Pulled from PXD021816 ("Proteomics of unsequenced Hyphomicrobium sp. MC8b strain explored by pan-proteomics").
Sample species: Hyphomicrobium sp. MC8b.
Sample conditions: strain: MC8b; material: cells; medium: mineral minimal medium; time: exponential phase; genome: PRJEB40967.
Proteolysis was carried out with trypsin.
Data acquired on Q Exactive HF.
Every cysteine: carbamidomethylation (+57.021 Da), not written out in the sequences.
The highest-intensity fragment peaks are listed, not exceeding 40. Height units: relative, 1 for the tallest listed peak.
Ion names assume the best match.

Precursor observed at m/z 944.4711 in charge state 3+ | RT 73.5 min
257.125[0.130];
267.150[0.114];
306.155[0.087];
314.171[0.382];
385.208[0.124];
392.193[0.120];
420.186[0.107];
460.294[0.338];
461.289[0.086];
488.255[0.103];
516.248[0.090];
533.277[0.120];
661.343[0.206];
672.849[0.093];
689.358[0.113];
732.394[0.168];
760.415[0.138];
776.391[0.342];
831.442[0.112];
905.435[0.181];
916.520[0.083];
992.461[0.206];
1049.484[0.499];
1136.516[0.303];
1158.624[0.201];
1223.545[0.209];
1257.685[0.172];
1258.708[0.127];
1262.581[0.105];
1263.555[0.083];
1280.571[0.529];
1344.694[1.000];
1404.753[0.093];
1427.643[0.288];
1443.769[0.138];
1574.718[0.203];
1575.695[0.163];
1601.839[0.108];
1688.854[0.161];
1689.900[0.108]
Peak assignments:
  306.155 internal PAH
  314.171 b3
  385.208 internal AEIA
  460.294 y4
  516.248 y10-H2O 2+
  661.343 internal PAHINQ
  689.358 y6
  776.391 y7
  905.435 y8
  916.520 b9
  992.461 y9
  1049.484 y10
  1136.516 y11
  1158.624 b11
  1223.545 y12
  1257.685 b12
  1262.581 y13-H2O
  1263.555 y13-NH3
  1280.571 y13
  1404.753 b13
  1427.643 y14
  1574.718 y15
Peptide: LAEIAPAHINQVFFGSSGSESNDTAIR
Est. probability: 50%
Next best: LAELAPAHLNQVFFGSSGSESNDTAIR [50%]
Leucine and isoleucine cannot be told apart here.